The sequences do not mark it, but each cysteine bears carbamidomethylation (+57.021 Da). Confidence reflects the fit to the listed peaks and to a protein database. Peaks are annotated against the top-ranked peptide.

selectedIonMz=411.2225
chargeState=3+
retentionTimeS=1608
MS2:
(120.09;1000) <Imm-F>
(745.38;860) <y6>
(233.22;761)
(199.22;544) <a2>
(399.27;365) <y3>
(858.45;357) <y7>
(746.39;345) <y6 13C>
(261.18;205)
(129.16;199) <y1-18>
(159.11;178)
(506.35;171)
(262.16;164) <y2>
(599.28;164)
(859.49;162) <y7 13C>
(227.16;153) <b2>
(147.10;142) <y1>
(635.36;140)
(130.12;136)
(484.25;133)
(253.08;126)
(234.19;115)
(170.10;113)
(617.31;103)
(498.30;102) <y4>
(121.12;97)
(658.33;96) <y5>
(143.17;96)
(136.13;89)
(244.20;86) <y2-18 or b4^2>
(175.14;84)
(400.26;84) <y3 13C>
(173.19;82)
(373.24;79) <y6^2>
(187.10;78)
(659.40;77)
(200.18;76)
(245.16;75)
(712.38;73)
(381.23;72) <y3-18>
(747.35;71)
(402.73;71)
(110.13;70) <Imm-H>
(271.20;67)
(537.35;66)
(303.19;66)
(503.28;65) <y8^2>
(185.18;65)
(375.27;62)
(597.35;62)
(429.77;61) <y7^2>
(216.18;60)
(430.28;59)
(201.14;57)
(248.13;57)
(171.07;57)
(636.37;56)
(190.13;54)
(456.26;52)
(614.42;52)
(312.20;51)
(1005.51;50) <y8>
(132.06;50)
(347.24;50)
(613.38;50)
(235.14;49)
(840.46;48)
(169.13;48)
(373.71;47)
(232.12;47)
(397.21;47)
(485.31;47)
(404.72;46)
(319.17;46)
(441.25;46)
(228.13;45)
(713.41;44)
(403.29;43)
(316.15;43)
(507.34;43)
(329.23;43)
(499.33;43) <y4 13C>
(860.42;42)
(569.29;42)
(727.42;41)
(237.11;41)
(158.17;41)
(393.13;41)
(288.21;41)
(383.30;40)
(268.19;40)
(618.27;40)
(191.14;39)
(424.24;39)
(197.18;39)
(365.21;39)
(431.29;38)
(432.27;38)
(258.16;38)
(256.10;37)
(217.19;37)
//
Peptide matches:
1. ILFLSCVHDK	99%
Modified residues: only the fixed ones | Formula: C56H90N14O15S | Calculated mass: 1230.6431 Da | Matched intensity: 46% | Backbone bonds with an ion: 8 of 9 | Species: Nitrosopumilus maritimus | Precursor neutral mass: 1230.646 Da

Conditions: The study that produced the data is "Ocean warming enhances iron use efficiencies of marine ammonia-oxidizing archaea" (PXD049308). Source species: Nitrosopumilus maritimus SCM1. The sample: strain: SCM1; material: whole cells; medium: trace metal clean medium with 1 mM ammonia. Digested with trypsin. Instrument = Orbitrap Fusion. Expect fragment mass errors of up to 0.5 m/z.